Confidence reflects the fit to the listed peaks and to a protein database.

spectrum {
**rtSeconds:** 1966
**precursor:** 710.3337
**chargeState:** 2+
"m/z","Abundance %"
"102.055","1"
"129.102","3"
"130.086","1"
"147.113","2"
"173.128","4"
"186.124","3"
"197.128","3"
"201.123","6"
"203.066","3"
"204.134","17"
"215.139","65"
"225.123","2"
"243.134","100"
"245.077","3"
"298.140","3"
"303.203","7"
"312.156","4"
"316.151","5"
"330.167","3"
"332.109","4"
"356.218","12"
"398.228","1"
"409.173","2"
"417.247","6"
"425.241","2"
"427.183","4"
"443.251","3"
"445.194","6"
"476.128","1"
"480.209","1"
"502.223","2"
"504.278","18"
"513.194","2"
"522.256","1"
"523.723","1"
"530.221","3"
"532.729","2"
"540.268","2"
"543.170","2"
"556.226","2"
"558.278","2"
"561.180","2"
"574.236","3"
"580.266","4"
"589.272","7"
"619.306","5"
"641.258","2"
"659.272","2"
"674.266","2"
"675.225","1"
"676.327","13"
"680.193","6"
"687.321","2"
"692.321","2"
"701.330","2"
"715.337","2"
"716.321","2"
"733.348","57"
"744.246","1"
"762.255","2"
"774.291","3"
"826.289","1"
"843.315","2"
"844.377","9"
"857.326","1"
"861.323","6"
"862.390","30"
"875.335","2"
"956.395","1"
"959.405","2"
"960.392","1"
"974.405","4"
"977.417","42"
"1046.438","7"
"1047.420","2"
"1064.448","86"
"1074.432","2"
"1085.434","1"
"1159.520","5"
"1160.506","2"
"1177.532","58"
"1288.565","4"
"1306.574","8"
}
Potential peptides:
* IELSDEGGDSNVGK (prob. 0.99)
PTMs: none
Molecular formula: C57H94N16O26
Theoretical neutral mass: 1418.6525 Da
Bonds covered: 13 of 13
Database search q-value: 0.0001
Stretches of unproven order: none
Marked peaks: {"imm(E)": 102.055, "y(1)-18": 129.102, "y(1)-17": 130.086, "y(1)": 147.113, "int. LS-28": 173.128, "y(2)-18": 186.124, "int. LS": 201.123, "int. SD": 203.066, "y(2)": 204.134, "a(2)": 215.139, "b(2)-18": 225.123, "b(2)": 243.134, "int. DE": 245.077, "int. LSD-18": 298.140, "y(3)": 303.203, "int. ELS-18": 312.156, "int. LSD": 316.151, "int. ELS": 330.167, "int. SDE": 332.109, "b(3)": 356.218, "y(4)": 417.247, "b(4)-18": 425.241, "b(4)": 443.251, "int. ELSD": 445.194, "y(10)-18^2": 480.209, "y(5)": 504.278, "y(11)-18^2": 523.723, "y(11)^2": 532.729, "b(5)-18": 540.268, "b(5)": 558.278, "y(12)-18^2": 580.266, "y(12)^2": 589.272, "y(6)": 619.306, "y(7)": 676.327, "b(6)": 687.321, "precursor-18^2": 701.330, "y(8)-18": 715.337, "y(8)-17": 716.321, "y(8)": 733.348, "y(9)-18": 844.377, "y(9)": 862.390, "y(10)-18": 959.405, "y(10)-17": 960.392, "y(10)": 977.417, "y(11)-18": 1046.438, "y(11)-17": 1047.420, "y(11)": 1064.448, "y(12)-18": 1159.520, "y(12)-17": 1160.506, "y(12)": 1177.532, "y(13)-18": 1288.565, "y(13)": 1306.574}

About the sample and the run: The sample originates from Lathyrus oleraceus. Sample details: material: chloroplast membrane fraction; extract: sucrose gradient membrane fraction, in-gel tryptic digest. Protease for the digest: trypsin. For these measurements the instrument was Orbitrap Eclipse.